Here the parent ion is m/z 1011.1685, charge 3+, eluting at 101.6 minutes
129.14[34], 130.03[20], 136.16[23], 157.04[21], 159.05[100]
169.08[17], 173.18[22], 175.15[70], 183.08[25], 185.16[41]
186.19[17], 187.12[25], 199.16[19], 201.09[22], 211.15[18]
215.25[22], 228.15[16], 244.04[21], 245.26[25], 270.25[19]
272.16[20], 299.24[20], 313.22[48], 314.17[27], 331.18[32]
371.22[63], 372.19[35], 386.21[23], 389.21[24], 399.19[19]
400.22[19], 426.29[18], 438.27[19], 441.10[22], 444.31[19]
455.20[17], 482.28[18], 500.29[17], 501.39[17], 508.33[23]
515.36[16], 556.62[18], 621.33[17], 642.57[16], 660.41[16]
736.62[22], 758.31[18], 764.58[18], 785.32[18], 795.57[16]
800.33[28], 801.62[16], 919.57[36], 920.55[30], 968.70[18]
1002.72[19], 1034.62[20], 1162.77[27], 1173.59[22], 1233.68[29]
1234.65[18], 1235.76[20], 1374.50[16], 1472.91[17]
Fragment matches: y1 +R at 175.15, y3 +PV at 371.22, y4 +H at 508.33, y5 +L at 621.33, y8 +GLQ at 919.57, y9 +D at 1034.62, y10 +Q at 1162.77, y13^2+ +PIV at 736.62, b3 +GSW at 331.18, b4 +I at 444.31, b5 +G at 501.39, b7 +WA at 758.31, b3-H2O at 313.22, b4-H2O at 426.29, Imm-W at 159.05
Peptide call: GSWIGWAGVADSDEEPIVQDGLQLHPVR
How sure: fairly confident, 90%
Molecular formula: C135H203N37O43
Intensity explained: 34%
Cleavages seen: 12 of 27
Precursor neutral mass: 3030.484 Da
Stretches of unproven order: G1-W3, W6-A7, G8-E15, P16-V18, G21-Q23, P26-V27

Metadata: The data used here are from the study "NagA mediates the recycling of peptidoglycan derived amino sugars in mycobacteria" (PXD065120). Sample from Mycolicibacterium smegmatis. Sample conditions: material: whole cells; medium: Middlebrook 7H9; time: mid-exponential phase (OD600 0.8); genotype: wild type. The protease here was trypsin. The instrument in this experiment was Orbitrap Fusion. Low-resolution MS/MS; allow 0.5 m/z on fragment masses.